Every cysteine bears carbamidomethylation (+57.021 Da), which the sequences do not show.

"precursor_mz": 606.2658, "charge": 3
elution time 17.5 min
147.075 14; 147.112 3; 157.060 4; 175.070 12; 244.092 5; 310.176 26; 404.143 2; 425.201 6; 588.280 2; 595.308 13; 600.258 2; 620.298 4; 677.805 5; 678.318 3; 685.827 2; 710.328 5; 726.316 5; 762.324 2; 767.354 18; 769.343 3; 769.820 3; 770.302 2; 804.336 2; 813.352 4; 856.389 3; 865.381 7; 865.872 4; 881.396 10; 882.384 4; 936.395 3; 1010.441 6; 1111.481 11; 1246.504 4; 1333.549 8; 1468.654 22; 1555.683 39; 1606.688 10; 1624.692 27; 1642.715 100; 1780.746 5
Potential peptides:
#1 SSSSNDKTENGDGIDYK (prob. 0.99)
Mods: none; Calculated mass: 1815.7759 Da; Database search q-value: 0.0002; Observed mass: 1815.776 Da; Residues the ladder does not order: G13-I14
Fragment matches:
147.075 14 <a2>; 147.112 3 <y1>; 157.060 4 <b2-H2O>; 175.070 12 <b2>; 244.092 5 <b3-H2O>; 310.176 26 <y2>; 404.143 2 <internal SSND>; 425.201 6 <y3>; 588.280 2 <?>; 595.308 13 <y5>; 600.258 2 <precursor-H2O^3+>; 620.298 4 <y11^2+>; 677.805 5 <y12^2+>; 678.318 3 <?>; 685.827 2 <?>; 710.328 5 <y6>; 726.316 5 <y13-NH3^2+>; 762.324 2 <?>; 767.354 18 <y7>; 769.343 3 <y14-H2O^2+>; 769.820 3 <?>; 770.302 2 <?>; 804.336 2 <?>; 813.352 4 <y15-NH3^2+>; 856.389 3 <?>; 865.381 7 <y16^2+>; 865.872 4 <?>; 881.396 10 <y8>; 882.384 4 <?>; 936.395 3 <b9>; 1010.441 6 <y9>; 1111.481 11 <y10>; 1246.504 4 <?>; 1333.549 8 <?>; 1468.654 22 <y13>; 1555.683 39 <y14>; 1606.688 10 <?>; 1624.692 27 <y15-H2O>; 1642.715 100 <y15>; 1780.746 5 <?>

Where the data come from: The sample under study is from Drosophila melanogaster. Experimental condition: strain: S2 cells; material: nuclear extract; extract: immunoprecipitation eluate. Protease for the digest: trypsin. Tandem mass spectra were obtained on Orbitrap Fusion Lumos.